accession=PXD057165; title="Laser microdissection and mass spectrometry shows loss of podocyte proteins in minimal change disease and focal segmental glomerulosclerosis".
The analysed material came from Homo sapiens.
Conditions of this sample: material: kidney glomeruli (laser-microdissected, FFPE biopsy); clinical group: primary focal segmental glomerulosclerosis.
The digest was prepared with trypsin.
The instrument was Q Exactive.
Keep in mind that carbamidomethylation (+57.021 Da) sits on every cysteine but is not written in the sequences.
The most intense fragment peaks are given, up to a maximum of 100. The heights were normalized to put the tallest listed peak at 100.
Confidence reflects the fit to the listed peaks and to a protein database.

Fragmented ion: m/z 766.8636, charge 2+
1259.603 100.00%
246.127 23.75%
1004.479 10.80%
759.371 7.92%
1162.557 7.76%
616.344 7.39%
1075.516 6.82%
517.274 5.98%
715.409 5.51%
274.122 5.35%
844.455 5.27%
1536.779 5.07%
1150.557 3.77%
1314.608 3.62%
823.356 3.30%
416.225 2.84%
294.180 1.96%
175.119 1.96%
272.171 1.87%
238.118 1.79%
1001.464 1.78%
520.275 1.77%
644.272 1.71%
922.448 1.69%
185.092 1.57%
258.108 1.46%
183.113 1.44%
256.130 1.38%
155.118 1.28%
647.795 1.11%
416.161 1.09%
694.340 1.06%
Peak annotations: y1 (175.119), internal-PS (185.092), internal-PSA-H2O (238.118), a2 (246.127), internal-PSA (256.130), y2 (272.171), b2 (274.122), internal-PSAC (416.161), y4 (416.225), y5 (517.274), y6 (616.344), internal-PSACEV (644.272), y7 (715.409), y8 (844.455), y9 (1004.479), y10 (1075.516), y11 (1162.557), y12 (1259.603)
Best candidate: CLPSACEVVTGSPR
Posterior probability: 99%
Competing matches: none close
Precursor error: +0.2 ppm | Bond coverage: 11 of 13 | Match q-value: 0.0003 | Neutral mass: 1531.713 Da